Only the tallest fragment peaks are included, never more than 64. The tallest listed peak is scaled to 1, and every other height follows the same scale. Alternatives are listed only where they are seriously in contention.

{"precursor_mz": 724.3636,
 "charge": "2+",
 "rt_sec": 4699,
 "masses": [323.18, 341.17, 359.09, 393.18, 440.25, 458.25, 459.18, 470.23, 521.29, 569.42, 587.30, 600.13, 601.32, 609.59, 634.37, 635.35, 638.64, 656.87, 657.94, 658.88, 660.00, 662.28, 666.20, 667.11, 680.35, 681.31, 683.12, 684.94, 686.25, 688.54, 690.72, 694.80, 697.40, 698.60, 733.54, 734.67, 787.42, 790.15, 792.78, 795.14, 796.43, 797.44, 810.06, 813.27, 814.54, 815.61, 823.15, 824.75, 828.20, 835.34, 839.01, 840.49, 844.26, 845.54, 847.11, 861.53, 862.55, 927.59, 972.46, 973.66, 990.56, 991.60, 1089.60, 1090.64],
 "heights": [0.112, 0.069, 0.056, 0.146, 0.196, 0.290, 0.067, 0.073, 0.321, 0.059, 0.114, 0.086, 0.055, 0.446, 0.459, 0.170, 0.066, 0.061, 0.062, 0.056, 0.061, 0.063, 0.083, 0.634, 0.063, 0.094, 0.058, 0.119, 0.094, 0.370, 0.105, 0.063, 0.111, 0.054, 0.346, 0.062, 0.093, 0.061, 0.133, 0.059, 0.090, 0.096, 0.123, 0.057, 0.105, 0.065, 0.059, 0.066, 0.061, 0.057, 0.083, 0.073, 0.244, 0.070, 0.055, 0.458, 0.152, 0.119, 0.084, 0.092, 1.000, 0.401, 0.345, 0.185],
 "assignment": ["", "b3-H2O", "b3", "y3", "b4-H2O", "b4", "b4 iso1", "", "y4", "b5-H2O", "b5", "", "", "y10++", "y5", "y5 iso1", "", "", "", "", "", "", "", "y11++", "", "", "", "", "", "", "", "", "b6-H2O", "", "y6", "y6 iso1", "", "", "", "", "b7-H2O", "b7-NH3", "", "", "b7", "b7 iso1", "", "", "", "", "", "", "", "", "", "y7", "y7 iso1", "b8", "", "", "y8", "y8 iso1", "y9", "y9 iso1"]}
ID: DDKVEQVLQSMR
Probability correct: 99%
PTMs: none | Elemental formula: C59H102N18O22S | Mass error: -0.7 ppm | Share of listed intensity explained: 67% | Backbone bonds with an ion: 9 of 11 | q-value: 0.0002 | From protein: Protein hob3 (hob3, Q9UUM7) | Protein positions: 242-253 | Organism: Schizosaccharomyces pombe | Observed mass: 1446.713 Da

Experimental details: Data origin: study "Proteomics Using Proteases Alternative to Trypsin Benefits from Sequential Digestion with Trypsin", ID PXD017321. The sample was taken from Schizosaccharomyces pombe OY26. Recorded for this sample: strain: oy26; material: whole cell lysate; extract: in-gel digest with AspN. Proteins were proteolysed with Asp-N. For these measurements the instrument was LTQ Orbitrap Elite and fragmentation was done by CID. Expect fragment mass errors of up to 0.5 m/z.